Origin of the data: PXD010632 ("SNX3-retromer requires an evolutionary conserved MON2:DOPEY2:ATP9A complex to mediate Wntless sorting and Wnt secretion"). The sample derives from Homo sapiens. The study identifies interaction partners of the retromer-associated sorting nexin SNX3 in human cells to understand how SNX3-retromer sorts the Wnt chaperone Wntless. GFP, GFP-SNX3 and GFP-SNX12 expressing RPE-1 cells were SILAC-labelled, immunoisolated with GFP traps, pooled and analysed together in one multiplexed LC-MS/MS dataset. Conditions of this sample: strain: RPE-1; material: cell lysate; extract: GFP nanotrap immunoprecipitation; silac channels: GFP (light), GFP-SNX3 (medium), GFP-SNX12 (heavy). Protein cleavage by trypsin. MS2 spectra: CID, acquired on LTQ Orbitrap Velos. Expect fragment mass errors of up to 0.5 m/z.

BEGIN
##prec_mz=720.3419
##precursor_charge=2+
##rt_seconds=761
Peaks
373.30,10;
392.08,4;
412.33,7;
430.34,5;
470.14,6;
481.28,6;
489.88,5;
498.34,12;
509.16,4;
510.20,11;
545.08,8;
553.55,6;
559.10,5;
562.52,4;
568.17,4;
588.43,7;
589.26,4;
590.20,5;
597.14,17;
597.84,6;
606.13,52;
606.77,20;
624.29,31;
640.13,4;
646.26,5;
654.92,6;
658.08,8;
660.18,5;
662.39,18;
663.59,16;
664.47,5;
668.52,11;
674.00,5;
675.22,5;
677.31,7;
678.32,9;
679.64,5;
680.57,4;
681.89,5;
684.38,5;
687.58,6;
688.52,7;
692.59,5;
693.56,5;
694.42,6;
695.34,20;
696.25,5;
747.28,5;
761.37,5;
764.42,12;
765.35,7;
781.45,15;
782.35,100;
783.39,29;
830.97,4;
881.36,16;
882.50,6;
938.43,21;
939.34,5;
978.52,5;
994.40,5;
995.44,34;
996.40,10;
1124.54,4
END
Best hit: IDSEGGVSANHTSR(+10.01) (very strong)
Modified residues: a heavy SILAC label on R14; Molecular formula: C50[13C]6H92N16[15N]4O24; Calculated monoisotopic mass: 1438.6676 Da; Error: +1.1 ppm; Backbone bonds with an ion: 10 of 13; Protein's organism: Homo sapiens; Neutral mass: 1438.669 Da
Fragment matches: 782.35: y7; 606.13: y12++; 995.44: y10; 624.29: y5; 783.39: y7 isotope; 938.43: y9; 695.34: y6; 881.36: y8; 764.42: y7-H2O; 498.34: y10++; 510.20: y4; 373.30: y3; 996.40: y10 isotope; 678.32: y6-NH3; 677.31: y6-H2O; 882.50: y8 isotope; 696.25: y6 isotope; 939.34: y9 isotope; 978.52: y10-NH3; 559.10: b6; 1124.54: y11